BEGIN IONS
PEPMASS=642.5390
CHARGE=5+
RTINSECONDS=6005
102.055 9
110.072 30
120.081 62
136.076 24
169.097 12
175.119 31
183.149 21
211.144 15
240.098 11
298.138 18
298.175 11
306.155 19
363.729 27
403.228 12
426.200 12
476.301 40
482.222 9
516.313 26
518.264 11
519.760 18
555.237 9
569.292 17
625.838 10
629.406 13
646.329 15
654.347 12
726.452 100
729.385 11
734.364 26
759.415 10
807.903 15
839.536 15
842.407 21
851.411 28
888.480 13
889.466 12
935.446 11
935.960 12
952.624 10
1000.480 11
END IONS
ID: PAHPEAVQAHVLGC(cam)FSPAEQELLPLLLDR as its M+1 isotope
Posterior probability: 90%
Other candidates: none in contention
Modified residues: carbamidomethylation on C14
Molecular formula: C144H227N39O42S
Theoretical neutral mass: 3206.6547 Da
Intensity explained: 76%
Cleavages seen: 17 of 28
Protein match: Peptidyl-tRNA hydrolase (PTRH1, Q86Y79)
Protein positions: 166-194
Neutral mass: 3207.659 Da (M+1 peak)
Residues the ladder does not order: P1-A2, P4-H10, P17-A18, E19-E21, L27-D28
Peaks accounted for: 726.45 is y6 | 120.08 is imm F | 175.12 is y1 | 110.07 is imm H | 851.41 is b16²⁺ | 363.73 is y6²⁺ | 516.31 is y4 | 734.36 is b14²⁺ | 183.15 is int(LP-CO) | 842.41 is b16-H2O²⁺ | 306.16 is b3 | 298.14 is int(PEA) | 519.76 is b10²⁺ | 569.29 is b11²⁺ | 807.90 is b15²⁺ | 839.54 is y7 | 211.14 is int(LP) | 629.41 is y5 | 426.20 is int(PAEQ) | 654.35 is b13²⁺ | 403.23 is y3 | 169.10 is b2 | 935.45 is b18²⁺ | 952.62 is y8 | 625.84 is b12²⁺ | 555.24 is int(PAEQE) | 102.06 is imm E

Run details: The biological material was derived from Homo sapiens. Recorded for this sample: material: kidney tissue; method: LC-MS/MS, Q Exactive HF. Digest: trypsin. Fragmented by HCD.